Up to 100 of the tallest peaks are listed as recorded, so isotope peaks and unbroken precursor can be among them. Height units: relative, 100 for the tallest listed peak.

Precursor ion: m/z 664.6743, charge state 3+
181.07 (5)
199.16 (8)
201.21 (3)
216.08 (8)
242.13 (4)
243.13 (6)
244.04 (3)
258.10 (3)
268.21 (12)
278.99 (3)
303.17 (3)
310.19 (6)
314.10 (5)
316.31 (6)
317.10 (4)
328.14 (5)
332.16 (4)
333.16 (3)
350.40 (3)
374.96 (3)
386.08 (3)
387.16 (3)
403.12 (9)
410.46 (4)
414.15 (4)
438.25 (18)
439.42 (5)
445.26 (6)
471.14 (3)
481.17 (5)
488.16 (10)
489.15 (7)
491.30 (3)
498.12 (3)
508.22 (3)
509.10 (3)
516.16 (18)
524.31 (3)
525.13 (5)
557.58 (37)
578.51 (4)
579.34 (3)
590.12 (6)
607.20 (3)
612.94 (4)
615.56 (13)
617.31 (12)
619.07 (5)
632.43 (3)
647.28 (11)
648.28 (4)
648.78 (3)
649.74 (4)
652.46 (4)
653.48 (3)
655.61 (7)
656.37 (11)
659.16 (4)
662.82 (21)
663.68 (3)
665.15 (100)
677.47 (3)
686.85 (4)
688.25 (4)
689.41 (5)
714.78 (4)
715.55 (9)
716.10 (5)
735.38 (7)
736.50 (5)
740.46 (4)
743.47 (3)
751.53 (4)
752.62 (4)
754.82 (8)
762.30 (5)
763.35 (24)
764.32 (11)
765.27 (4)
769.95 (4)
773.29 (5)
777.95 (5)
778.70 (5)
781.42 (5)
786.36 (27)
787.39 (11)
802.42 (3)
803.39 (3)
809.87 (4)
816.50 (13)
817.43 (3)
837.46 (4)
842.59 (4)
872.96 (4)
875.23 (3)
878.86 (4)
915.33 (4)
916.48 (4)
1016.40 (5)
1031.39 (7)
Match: RAPLPPMPTSQGAAQGQER (0.99)
Chemical formula: C83H138N28O27S; Monoisotopic mass: 1991.0007 Da; Precursor error: +0.2 ppm; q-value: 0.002; From protein: Cordon-bleu protein-like 1 (Cobll1, Q3UMF0); Neutral mass: 1991.001 Da
Fragment ions: [(763.35, "b7"), (516.16, "y10++"), (438.25, "b4"), (816.50, "y8"), (615.56, "y12++"), (268.21, "b5++"), (617.31, "y5 or b12++"), (764.32, "b7 M+1"), (1031.39, "y10"), (489.15, "y4"), (439.42, "b4 M+1"), (777.95, "y15++"), (688.25, "y6"), (414.15, "y3-H2O"), (817.43, "y8 M+1"), (471.14, "y4-H2O"), (632.43, "b6")]

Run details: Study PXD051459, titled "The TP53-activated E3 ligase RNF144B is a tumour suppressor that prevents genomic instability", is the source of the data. Sample from Mus musculus. The sample: material: oncogene-expressing (E1A, HRas G12V) mouse embryonic fibroblasts; genotype: Rnf144b knockdown (shRNA); medium: DMEM with 10% FBS. Protease used: trypsin. Mass spectrometer: Orbitrap Eclipse. Fragmentation method: HCD. Fragment masses are of low resolution, good to about 0.5 m/z.